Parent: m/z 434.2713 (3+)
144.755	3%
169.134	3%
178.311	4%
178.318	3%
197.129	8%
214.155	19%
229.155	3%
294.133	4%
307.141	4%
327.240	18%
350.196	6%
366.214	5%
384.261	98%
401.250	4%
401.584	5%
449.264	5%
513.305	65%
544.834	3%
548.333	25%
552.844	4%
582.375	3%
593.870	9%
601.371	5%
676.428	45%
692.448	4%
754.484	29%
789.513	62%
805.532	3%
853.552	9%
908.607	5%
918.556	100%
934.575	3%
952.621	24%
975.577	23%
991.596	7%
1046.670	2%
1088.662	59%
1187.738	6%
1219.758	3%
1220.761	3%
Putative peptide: VPLGELKVVHPL
Confidence: very high, 99%
Also possible: -
Error: +0.5 ppm
Source protein: Pro-epidermal growth factor (EGF, P01133)
Taxon: Homo sapiens
Assignments:
z8: 918.556
c4: 384.261
c5: 513.305
z7: 789.513
z10: 1088.662
z6: 676.428
c7: 754.484
z5: 548.333
c9: 952.621
z9: 975.577
c2: 214.155
c3: 327.240
c8: 853.552
c11^2: 593.870
b2: 197.129
y9: 991.596
z3: 350.196
y11^3+i: 401.584
y11^2: 601.371
z4: 449.264
y3: 366.214
y6: 692.448
y11^3: 401.250
y10^2: 552.844
a2: 169.134
z10^2: 544.834
y2: 229.155
y7: 805.532
y8: 934.575

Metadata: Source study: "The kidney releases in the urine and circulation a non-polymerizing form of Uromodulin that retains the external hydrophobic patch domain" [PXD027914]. The biological source of the sample is Homo sapiens. Conditions of this sample: method: Orbitrap Fusion Lumos, chymotrypsin digest, EThcD. Digested with chymotrypsin. Ion dissociation was performed by EThcD.